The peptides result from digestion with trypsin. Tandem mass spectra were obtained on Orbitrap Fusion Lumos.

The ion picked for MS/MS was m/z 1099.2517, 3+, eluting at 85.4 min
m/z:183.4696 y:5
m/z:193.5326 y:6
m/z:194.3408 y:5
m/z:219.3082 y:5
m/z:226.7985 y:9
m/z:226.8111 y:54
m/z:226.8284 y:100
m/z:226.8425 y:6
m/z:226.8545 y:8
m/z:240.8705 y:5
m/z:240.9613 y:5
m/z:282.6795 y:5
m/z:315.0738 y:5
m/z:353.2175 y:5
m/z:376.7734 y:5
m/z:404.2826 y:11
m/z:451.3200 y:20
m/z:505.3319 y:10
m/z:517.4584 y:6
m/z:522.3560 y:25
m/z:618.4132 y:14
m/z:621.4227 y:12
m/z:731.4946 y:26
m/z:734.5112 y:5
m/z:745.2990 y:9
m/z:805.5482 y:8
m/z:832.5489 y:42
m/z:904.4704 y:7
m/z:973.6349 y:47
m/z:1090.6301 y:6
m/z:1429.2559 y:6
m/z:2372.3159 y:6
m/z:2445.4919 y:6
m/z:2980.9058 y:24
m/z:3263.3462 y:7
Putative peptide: [TMTpro]-VTILTPGM[Oxidation]DEQGNMSEEGIPAALVAK[TMTpro]
Confidence: tentative, 55%
Alternative assignments: [TMTpro]-VTILTPGMDEQGNM[Oxidation]SEEGIPAALVAK[TMTpro] (speculative, 30%)
The doubt is over which residue is modified.
Explained peaks (first sequence): IPAA internal at 353.2175, b1 at 404.2826, y1 at 451.3200, b2 at 505.3319, y2 at 522.3560, b3 at 618.4132, y3 at 621.4227, b4 at 731.4946, y4 at 734.5112, y5 at 805.5482, b5 at 832.5489, y7 at 973.6349